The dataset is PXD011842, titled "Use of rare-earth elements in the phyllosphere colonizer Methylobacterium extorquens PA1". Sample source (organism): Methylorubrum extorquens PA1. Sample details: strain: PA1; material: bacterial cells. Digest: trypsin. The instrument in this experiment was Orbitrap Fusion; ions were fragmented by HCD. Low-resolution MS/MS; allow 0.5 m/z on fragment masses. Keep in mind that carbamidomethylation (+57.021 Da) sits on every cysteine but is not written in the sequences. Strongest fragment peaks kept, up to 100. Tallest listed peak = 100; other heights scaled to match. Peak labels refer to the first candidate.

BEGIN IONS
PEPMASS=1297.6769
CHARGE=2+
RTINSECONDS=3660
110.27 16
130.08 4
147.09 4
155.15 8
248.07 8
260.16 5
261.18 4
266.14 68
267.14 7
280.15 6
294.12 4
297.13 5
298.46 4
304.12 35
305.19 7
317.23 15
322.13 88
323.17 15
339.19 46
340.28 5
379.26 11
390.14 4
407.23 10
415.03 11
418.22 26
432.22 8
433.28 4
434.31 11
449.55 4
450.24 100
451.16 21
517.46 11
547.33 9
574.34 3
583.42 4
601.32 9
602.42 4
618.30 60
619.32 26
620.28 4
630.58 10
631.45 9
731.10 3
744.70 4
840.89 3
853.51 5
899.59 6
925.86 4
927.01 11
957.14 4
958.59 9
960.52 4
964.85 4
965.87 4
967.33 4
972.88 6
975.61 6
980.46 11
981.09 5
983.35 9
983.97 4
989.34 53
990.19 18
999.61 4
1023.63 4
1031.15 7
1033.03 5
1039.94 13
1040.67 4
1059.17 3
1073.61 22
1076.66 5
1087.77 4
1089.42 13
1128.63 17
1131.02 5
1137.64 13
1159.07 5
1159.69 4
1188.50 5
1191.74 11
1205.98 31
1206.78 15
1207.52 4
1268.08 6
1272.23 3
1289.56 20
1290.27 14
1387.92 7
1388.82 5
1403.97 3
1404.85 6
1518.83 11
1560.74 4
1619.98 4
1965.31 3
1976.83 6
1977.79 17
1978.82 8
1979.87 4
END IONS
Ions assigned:
y1 +K 147.09
y2 +I 260.16
y3 +G 317.23
y4 +T 418.22
y5 +V 517.46
y6 +L 630.58
y9 +SQI 958.59
y14 1518.83
y18^2 989.34
y22^2 1205.98
b3 +AIH 322.13
b4 +Q 450.24
b5 +P 547.33
b6 +A 618.30
b9 +PPY 975.61
b10 +T 1076.66
b11 +D 1191.74
b19^2 1039.94
y1-17 130.08
y8-18 853.51
b3-18 304.12
b4-18 432.22
b6-17 601.32
a3 294.12
b4 isotope 451.16
b6-17 isotope 602.42
b6 isotope 619.32
Hits:
* AIHQPAPPYTDQSTESQILVTGIK [0.99]
Monoisotopic mass: 2593.3388 Da
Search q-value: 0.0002
From protein: ATP synthase subunit beta (atpD, A0A1S1P256)
Position in protein: 119-142
Protein's organism: Methylorubrum extorquens
Order not shown by the fragments: A1-I2, P7-Y9, Q12-E15, S16-I18